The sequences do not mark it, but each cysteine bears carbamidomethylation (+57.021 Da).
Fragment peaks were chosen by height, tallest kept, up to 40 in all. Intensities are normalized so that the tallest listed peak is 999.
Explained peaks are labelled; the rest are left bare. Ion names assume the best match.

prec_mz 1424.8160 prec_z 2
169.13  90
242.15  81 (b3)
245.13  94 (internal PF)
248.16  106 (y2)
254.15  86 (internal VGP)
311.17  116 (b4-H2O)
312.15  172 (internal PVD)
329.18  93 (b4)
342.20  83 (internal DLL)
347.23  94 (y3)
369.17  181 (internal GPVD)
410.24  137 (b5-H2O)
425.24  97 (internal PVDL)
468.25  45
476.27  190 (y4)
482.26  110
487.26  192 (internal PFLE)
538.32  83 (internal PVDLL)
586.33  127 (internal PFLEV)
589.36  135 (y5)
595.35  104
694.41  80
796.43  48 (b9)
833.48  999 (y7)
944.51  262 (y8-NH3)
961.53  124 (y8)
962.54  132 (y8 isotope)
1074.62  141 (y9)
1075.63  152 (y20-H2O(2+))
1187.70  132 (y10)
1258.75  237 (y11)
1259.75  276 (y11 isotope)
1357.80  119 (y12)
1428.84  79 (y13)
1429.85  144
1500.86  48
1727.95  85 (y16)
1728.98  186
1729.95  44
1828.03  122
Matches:
- ALGSVGPVDLLVNNAAVALLQPFLEVTK (prob. 99%)
Elemental formula: C131H218N32O38
Mass error: +2.3 ppm
Explained intensity: 83%
Bonds covered: 15 of 27
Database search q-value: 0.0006
Neutral mass: 2847.617 Da
Residues the ladder does not order: A1-G3, V5-D9, L10-V12, N13-A15, P22-F23, T27-K28

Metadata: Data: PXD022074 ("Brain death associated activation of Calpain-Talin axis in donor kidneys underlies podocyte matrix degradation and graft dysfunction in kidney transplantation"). Sample: Homo sapiens. The sample: run type: fraction series; material: kidney cortex biopsy, pooled; fraction: gel slice 18. Digestion of the proteins employed trypsin. Instrument of acquisition: Q Exactive HF.